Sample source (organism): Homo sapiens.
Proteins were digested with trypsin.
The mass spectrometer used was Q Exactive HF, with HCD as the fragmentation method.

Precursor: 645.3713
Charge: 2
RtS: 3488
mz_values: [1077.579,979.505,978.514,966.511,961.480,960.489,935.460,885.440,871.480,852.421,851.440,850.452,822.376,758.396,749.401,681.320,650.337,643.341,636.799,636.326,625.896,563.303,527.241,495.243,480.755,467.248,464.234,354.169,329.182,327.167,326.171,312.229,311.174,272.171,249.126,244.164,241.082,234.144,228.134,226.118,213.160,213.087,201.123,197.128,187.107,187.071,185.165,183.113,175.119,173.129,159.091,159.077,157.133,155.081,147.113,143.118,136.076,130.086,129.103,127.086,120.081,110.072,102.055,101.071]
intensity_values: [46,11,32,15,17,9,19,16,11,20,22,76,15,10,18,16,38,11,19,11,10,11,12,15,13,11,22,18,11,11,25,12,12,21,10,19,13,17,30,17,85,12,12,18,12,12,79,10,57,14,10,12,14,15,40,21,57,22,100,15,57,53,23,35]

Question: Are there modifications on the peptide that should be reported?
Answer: None to report.

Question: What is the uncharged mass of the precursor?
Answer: Applying (m/z − 1.00728) × 2 yields 1288.728 Da.

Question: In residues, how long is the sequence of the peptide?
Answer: It has 12 residues.

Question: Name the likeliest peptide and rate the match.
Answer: IVVQTVSVTESK
Conf.: almost certain

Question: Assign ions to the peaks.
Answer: 101.071 [imm Q] | 102.055 [imm E] | 129.103 [y1-H2O] | 130.086 [y1-NH3] | 147.113 [y1] | 185.165 [a2] | 213.160 [b2] | 234.144 [y2] | 311.174 [internal-VQT-H2O] | 312.229 [b3] | 329.182 [internal-VQT] | 464.234 [y4] | 480.755 [y9-H2O(2+)] | 563.303 [y5] | 650.337 [y6] | 749.401 [y7] | 850.452 [y8] | 961.480 [y9-NH3] | 978.514 [y9] | 1077.579 [y10]